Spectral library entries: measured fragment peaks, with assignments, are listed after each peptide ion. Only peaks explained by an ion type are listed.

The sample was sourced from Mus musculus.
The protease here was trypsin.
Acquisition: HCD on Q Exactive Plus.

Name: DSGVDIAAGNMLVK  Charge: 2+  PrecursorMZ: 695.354
129.102,662(y1-H2O) 130.086,527(y1-NH3) 147.112,875(y1) 185.055,100(b2-H2O)
203.066,116(b2) 242.076,674(b3-H2O) 260.087,626(b3) 272.123,178(internal GVD)
300.154,82(internal DIA) 331.159,348(a4) 359.155,145(b4) 456.168,86(b5-H2O)
474.180,121(b5) 587.265,134(b6) 661.365,391(y6) 732.398,528(y7)
803.441,1000(y8) 916.530,103(y9) 1031.544,635(y10)
ID confidence: high, 98%

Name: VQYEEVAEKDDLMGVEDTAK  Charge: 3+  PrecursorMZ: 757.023
200.138,170(a2) 201.122,86(y2-NH3) 211.107,499(b2-NH3) 218.149,78(y2)
228.133,1000(b2) 319.197,192(y3) 329.182,54(internal AEK) 358.163,65(internal EEV)
359.155,50(internal KDD) 391.197,83(b3) 422.154,224(internal YEE) 434.223,93(y4)
563.268,207(y5) 632.254,52(b5-NH3) 662.333,81(y6) 701.353,48(y7-H2O)
719.356,659(y7) 850.389,381(y8) 963.473,65(y9) 1021.477,172(y18^2)
1078.509,180(y10) 1193.540,296(y11) 1306.588,74(b11) 1321.632,202(y12)
1450.672,80(y13) 1521.710,87(y14)
ID confidence: high, 99%

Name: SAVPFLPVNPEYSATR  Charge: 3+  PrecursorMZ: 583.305
136.075,333(imm(Y)) 159.077,359(b2) 175.119,322(y1) 358.211,353(internal PFL)
434.236,300(y4) 597.298,488(y5) 726.336,202(y6) 823.391,1000(y7)
937.428,250(y8) 1133.557,868(y10)
ID confidence: high, 99%

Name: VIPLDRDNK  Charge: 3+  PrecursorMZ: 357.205
84.081,410(imm(K-NH3)) 86.097,1000(imm(L/I)) 101.108,15(imm(K)) 112.087,17(imm(R-NH3))
129.102,287(y1-H2O) 130.086,130(y1-NH3) 147.113,166(y1) 183.149,210(internal IP-CO)
185.165,617(a2) 211.144,60(internal IP) 213.159,125(b2) 243.143,14(y2-H2O)
244.128,42(y2-NH3) 261.156,164(y2) 326.171,12(internal PLD) 420.713,20(y7-NH3^2)
429.227,152(y7^2) 500.244,13(internal LDRD) 532.282,42(y4) 597.298,219(internal PLDRD)
629.298,17(y5-H2O) 630.283,64(y5-NH3) 647.310,165(y5) 711.344,30(internal PLDRDN)
742.378,35(y6-H2O) 743.361,77(y6-NH3) 760.394,230(y6)
ID confidence: high, 99%